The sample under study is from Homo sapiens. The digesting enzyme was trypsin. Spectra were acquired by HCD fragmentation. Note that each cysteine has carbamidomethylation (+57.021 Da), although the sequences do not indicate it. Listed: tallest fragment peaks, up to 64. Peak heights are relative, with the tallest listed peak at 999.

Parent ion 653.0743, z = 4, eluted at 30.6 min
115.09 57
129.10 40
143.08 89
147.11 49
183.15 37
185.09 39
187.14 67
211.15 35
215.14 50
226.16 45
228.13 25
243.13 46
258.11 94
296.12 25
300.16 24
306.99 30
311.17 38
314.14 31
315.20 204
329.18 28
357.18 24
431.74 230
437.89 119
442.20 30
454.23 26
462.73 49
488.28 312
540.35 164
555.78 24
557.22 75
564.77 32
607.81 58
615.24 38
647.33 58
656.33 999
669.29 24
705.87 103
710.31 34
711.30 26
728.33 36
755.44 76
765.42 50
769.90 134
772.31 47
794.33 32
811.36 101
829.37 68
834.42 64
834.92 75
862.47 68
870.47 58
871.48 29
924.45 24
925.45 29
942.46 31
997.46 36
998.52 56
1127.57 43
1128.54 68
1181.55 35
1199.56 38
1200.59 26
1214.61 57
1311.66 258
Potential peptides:
1) AAEN(deam)GNGLTLEGAVPSEQDSQPKPAK	0.50
2) AAENGN(deam)GLTLEGAVPSEQDSQPKPAK	0.50
These differ only in where the modification sits.
Taxon: Homo sapiens
Fragment matches (top candidate):
115.09 57 a2
129.10 40 y1-H2O
143.08 89 b2
147.11 49 y1
183.15 37 ?
185.09 39 internal PS
187.14 67 internal LT-CO
211.15 35 ?
215.14 50 internal LT
226.16 45 internal PK
228.13 25 internal GAV
243.13 46 internal LE
258.11 94 internal EQ
296.12 25 internal PSE-H2O
300.16 24 internal LEG
306.99 30 ?
311.17 38 ?
314.14 31 internal PSE
315.20 204 y3
329.18 28 ?
357.18 24 internal EGAV
431.74 230 ?
437.89 119 y12+++
442.20 30 internal PSEQ
454.23 26 ?
462.73 49 ?
488.28 312 ?
540.35 164 y5
555.78 24 y10-NH3++
557.22 75 internal PSEQD
564.77 32 ?
607.81 58 y11++
615.24 38 b7
647.33 58 y12-H2O++
656.33 999 y12++
669.29 24 ?
705.87 103 y13++
710.31 34 b8-H2O
711.30 26 b8-NH3
728.33 36 b8
755.44 76 y7
765.42 50 ?
769.90 134 y15++
772.31 47 ?
794.33 32 ?
811.36 101 b9-H2O
829.37 68 b9
834.42 64 y16++
834.92 75 y16++ iso1
862.47 68 ?
870.47 58 y8
871.48 29 ?
924.45 24 b10-H2O
925.45 29 ?
942.46 31 b10
997.46 36 ?
998.52 56 y9
1127.57 43 y10
1128.54 68 ?
1181.55 35 b13-H2O
1199.56 38 b13
1200.59 26 ?
1214.61 57 y11
1311.66 258 y12